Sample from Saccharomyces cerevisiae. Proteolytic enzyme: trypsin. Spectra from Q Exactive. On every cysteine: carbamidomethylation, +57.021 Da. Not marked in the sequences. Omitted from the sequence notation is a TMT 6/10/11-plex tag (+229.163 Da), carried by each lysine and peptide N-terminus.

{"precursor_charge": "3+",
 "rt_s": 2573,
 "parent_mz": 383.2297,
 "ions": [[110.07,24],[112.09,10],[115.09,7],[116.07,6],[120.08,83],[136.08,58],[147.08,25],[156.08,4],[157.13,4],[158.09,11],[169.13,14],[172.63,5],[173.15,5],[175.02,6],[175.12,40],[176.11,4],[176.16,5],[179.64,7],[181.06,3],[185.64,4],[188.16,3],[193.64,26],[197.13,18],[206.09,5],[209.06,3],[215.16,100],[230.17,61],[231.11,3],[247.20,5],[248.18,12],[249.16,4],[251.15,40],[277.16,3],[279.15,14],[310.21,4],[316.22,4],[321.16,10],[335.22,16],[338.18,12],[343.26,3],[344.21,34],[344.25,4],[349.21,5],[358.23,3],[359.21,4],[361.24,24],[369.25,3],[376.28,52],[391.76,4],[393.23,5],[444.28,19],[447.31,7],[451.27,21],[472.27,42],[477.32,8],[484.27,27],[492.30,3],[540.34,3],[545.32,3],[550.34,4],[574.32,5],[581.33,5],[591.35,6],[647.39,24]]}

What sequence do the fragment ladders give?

In neutral form, the 3+ precursor at m/z 383.2297 has a mass of 1146.667 Da.

We read the y series from the C-terminus, starting from water plus a proton (19.018):
y1 175.12: +156.10 = R
y2 338.18: +163.06 = Y
y3 451.27: +113.09 = L/I
y4 550.34: +99.07 = V
y5 647.39: +97.05 = P
Last y ion to whole peptide (MH+): 500.28 = a mass that would fit D + R, after taking off the terminal +229.16

These singly charged ions give only part of the sequence: [500.28]PVLYR. Leu and Ile weigh the same, so both are written L.

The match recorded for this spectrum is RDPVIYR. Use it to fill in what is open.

500.28 = [TMT6plex]-RD (calculated 500.291)
Whole peptide: calculated 1146.671 Da, measured 1146.667.

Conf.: 99%
Peak identities: cleaved tag = 230.17 | imm. Y = 136.08 | b(2) 2+ = 251.15 | y(1) = 175.12 | b(2)-NH3 = 484.27 | b(1) 2+ = 193.64 | y(5) = 647.39 | y(3) = 451.27 | y(2) = 338.18 | y(1)-NH3 = 158.09 | y(2)-NH3 = 321.16 | imm. R-NH3 = 112.09 | b(4) 2+ = 349.21 | b(3)-NH3 = 581.33 | PVI internal = 310.21 | y(4) = 550.34